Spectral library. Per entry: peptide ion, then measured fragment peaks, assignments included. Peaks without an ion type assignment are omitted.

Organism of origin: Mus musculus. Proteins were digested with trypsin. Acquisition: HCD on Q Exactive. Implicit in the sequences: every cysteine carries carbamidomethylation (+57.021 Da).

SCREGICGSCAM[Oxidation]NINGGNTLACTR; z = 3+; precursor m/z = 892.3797
m=1063.499 i=100 (y10)
m=949.450 i=42 (y9)
m=507.234 i=27 (y4)
m=750.282 i=22 (b13++)
m=703.320 i=21 (b6)
m=1046.473 i=20 (y10-NH3)
m=1238.467 i=16 (b11)
m=807.318 i=16 (b14++ isotope)
m=436.201 i=15 (y3)
m=863.353 i=15 (b7)
m=620.321 i=14 (y5)
m=806.822 i=14 (b14++)
m=1290.633 i=14 (y12)
m=1176.579 i=13 (y11)
m=721.366 i=12 (y6)
m=1007.405 i=11 (b9)
m=741.769 i=10 (b13-NH3++)
m=276.166 i=9 (y2)
m=693.256 i=9 (b12++)
m=835.402 i=9 (y7)
m=741.271 i=7 (b13-H2O++)
m=1167.442 i=5 (b10)
m=1385.502 i=5 (b12)
m=675.322 i=4 (a6)
m=684.738 i=4 (b12-NH3++)
m=1273.602 i=3 (y12-NH3)
m=375.168 i=3 (int. M[Oxidation]NI)
m=797.813 i=3 (b14-H2O++)
m=404.173 i=3 (b3)
m=262.086 i=2 (int. M[Oxidation]N)
Estimated confidence: 0.99

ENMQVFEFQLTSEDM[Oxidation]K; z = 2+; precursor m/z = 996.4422
m=1390.626 i=100 (y11)
m=1114.511 i=42 (y9)
m=1326.618 i=42 (y11-CH4SO)
m=244.094 i=40 (b2)
m=726.298 i=38 (y6)
m=625.249 i=35 (y5)
m=1243.564 i=35 (y10)
m=584.250 i=34 (b5-H2O)
m=357.124 i=33 (b3-H2O)
m=485.181 i=33 (b4-H2O)
m=1489.690 i=32 (y12)
m=839.382 i=31 (y7)
m=260.107 i=28 (int. MQ)
m=503.194 i=23 (b4)
m=602.261 i=22 (b5)
m=374.150 i=22 (int. NMQ)
m=294.148 i=21 (y2)
m=226.083 i=19 (b2-H2O)
m=1179.559 i=19 (y10-CH4SO)
m=967.442 i=18 (y8)
m=375.136 i=16 (b3)
m=409.175 i=16 (y3)
m=147.113 i=15 (y1)
m=662.300 i=15 (y6-CH4SO)
m=585.240 i=15 (b5-NH3)
m=950.415 i=14 (y8-NH3)
m=1050.505 i=13 (y9-CH4SO)
m=1425.688 i=13 (y12-CH4SO)
m=1617.748 i=12 (y13)
m=538.219 i=11 (y4)
m=359.174 i=9 (int. MQV)
m=228.134 i=6 (int. QV)
m=775.386 i=6 (y7-CH4SO)
m=1097.492 i=6 (y9-NH3)
m=561.252 i=5 (y5-CH4SO)
m=749.334 i=5 (b6)
m=903.447 i=5 (y8-CH4SO)
m=732.303 i=5 (b6-NH3)
m=1553.757 i=5 (y13-CH4SO)
m=473.216 i=4 (int. NMQV)
m=1226.536 i=4 (y10-NH3)
Estimated confidence: 0.99

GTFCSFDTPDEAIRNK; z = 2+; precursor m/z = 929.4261
m=942.503 i=100 (y8)
m=1043.550 i=78 (y9)
m=1158.578 i=50 (y10)
m=1392.678 i=42 (y12)
m=288.135 i=40 (b3-H2O)
m=730.424 i=36 (y6)
m=920.425 i=34 (precursor-H2O++)
m=1305.643 i=33 (y11)
m=850.393 i=27 (y14++)
m=776.859 i=23 (y13++)
m=417.257 i=22 (y3)
m=601.383 i=19 (y5)
m=1552.723 i=14 (y13)
m=815.298 i=12 (b7)
m=308.108 i=11 (int. FC)
m=510.165 i=11 (int. CSFD)
m=530.346 i=10 (y4)
m=133.043 i=10 (immonium C(cam))
m=466.176 i=10 (b4)
m=129.103 i=10 (y1-H2O)
m=898.340 i=8 (b8-H2O)
m=261.156 i=8 (y2)
m=147.113 i=7 (y1)
m=696.845 i=7 (y12++)
m=797.293 i=6 (b7-H2O)
m=535.200 i=6 (b5-H2O)
m=1141.553 i=6 (y10-NH3)
m=767.847 i=6 (y13-H2O++)
m=653.327 i=4 (y11++)
m=248.071 i=3 (int. CS)
m=395.138 i=3 (int. FCS)
m=1026.520 i=3 (y9-NH3)
m=280.112 i=3 (int. FC-CO)
m=438.183 i=3 (a4)
m=700.278 i=3 (b6)
Estimated confidence: 0.99